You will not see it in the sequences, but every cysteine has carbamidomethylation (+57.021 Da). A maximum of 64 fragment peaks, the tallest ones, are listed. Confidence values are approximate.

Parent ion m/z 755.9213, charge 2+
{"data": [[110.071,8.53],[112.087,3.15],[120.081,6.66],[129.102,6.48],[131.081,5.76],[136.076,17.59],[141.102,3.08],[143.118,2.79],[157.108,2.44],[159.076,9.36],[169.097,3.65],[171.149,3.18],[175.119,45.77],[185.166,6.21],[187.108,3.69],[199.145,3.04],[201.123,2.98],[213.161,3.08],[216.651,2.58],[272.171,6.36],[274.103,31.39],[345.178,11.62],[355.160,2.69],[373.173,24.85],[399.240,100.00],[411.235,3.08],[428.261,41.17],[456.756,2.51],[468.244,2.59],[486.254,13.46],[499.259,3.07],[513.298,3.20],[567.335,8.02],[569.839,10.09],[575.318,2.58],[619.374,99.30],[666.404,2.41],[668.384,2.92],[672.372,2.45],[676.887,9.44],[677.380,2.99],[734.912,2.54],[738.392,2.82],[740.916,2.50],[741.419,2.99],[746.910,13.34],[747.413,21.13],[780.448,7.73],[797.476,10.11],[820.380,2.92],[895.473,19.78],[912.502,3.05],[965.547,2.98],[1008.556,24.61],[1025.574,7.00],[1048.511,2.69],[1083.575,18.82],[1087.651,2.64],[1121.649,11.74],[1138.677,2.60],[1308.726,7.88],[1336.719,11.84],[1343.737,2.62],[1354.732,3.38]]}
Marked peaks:
175.12 → y1
428.26 → y4
797.48 → y7
399.24 → y7^2
912.50 → y8
456.76 → y8^2
1025.57 → y9
513.30 → y9^2
1138.68 → y10
569.84 → y10^2
619.37 → y11^2
676.89 → y12^2
159.08 → b2
274.10 → b3
373.17 → b4
486.25 → b5
1083.58 → b10
1336.72 → b13
157.11 → y1-18
411.24 → y4-17
567.34 → y5-17
666.40 → y6-17
780.45 → y7-17
895.47 → y8-17
1008.56 → y9-17
1121.65 → y10-17
355.16 → b4-18
468.24 → b5-18
131.08 → a2
345.18 → a4
1308.73 → a13
746.91 → parent-18^2
747.41 → parent-17^2
185.17 → int(VL-28)
213.16 → int(VL)
112.09 → immonium R-17
Interpretation: SADVLLDNVRPGVR (almost certain)
Chemical formula: C64H111N21O21; Calculated mass: 1509.8263 Da; Error: +1.1 ppm; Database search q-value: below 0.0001; From protein: Formyl-CoA transferase (FRAAL3522, Q0RJZ5); Precursor neutral mass: 1509.828 Da; Stretches of unproven order: S1-A2, N8-R10, P11-V13

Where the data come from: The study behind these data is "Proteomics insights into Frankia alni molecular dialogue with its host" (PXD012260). The sample was sourced from Frankia alni ACN14a. Protein cleavage by trypsin. MS instrument: Q Exactive.